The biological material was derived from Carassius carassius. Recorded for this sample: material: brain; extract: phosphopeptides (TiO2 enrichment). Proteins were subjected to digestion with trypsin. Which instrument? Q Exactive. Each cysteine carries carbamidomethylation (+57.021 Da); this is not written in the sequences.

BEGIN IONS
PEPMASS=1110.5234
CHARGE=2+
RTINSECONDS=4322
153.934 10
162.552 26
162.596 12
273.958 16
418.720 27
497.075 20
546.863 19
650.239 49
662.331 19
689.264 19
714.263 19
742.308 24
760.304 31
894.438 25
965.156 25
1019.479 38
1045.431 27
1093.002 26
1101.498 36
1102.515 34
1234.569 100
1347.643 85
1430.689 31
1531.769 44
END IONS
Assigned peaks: 662.331 = y6, 1019.479 = y9, 1234.569 = y11, 1347.643 = y12, 1531.769 = y14, 894.438 = y17(2+), 689.264 = b7, 760.304 = b8, 1102.515 = y10-H2O, 742.308 = b8-H2O, 1101.498 = parent-H2O(2+)
Top hit: STDEAGQALLNTGHYASEEVK
Reliability: 0.90
PTMs: none | Molecular formula: C93H146N26O37 | Monoisotopic mass: 2219.0342 Da | Precursor error: -0.9 ppm | Bond coverage: 7 of 20 | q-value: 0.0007 | Residues whose order the peaks leave open: S1-E4, A5-Q7, N11-T12, G13-Y15, A16-K21